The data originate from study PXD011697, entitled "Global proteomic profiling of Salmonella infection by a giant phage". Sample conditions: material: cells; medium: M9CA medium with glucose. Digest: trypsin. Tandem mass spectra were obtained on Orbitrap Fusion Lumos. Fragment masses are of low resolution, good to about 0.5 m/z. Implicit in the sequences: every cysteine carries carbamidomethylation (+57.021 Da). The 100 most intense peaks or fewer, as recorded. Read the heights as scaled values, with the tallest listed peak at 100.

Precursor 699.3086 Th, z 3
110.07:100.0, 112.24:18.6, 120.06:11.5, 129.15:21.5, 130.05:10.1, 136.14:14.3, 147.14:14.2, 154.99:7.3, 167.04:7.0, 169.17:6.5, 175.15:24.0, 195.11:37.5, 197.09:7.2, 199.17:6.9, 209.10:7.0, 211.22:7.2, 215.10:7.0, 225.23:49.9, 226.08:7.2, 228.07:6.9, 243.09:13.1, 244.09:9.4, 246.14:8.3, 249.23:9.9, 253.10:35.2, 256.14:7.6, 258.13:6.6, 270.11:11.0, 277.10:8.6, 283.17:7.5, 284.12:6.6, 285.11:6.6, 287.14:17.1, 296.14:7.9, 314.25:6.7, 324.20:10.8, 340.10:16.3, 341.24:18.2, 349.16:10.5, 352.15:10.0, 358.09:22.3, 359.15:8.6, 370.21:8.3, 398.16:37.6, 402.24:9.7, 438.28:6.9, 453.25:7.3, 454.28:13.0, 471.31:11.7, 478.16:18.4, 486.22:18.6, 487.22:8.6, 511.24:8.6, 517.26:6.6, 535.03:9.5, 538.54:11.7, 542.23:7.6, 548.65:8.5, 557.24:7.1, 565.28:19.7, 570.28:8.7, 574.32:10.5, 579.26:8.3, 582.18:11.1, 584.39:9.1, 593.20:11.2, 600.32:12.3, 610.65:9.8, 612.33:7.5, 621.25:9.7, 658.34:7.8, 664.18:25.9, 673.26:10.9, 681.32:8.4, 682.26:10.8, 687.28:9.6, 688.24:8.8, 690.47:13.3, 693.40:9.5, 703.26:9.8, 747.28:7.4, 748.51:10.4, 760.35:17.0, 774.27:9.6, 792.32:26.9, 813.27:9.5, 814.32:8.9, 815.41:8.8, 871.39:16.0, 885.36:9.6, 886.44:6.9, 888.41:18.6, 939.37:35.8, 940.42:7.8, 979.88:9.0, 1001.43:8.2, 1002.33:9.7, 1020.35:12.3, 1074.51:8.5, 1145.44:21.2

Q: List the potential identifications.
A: HGYIEFEGSHFQADESSR [confident]

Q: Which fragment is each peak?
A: 110.07 is immonium H; 195.11 is b2; 939.37 is y8; 792.32 is y7; 664.18 is y6; 175.15 is y1; 358.09 is b3; 478.16 is y4; 340.10 is b3-H2O; 136.14 is immonium Y; 1020.35 is b9; 600.32 is b5; 120.06 is immonium F; 593.20 is y5; 582.18 is y10++ or b5-H2O; 349.16 is y3; 610.65 is y11++; 774.27 is y7-H2O; 693.40 is parent-H2O+++; 813.27 is y14++; 979.88 is y17++; 579.26 is b10++; 940.42 is y8 M+1; 747.28 is b6; 453.25 is b4-H2O; 167.04 is a2

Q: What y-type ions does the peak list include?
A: y1, y3, y4, y5, y6, y7, y8, y11, y14 and y17.

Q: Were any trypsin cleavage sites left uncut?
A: No.

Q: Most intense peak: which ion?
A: At m/z 110.07 the ion is immonium H, which denotes the immonium ion of histidine.

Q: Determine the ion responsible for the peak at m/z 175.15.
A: Assignment for m/z 175.15: y1, i.e. the last residue (R), charge 1+.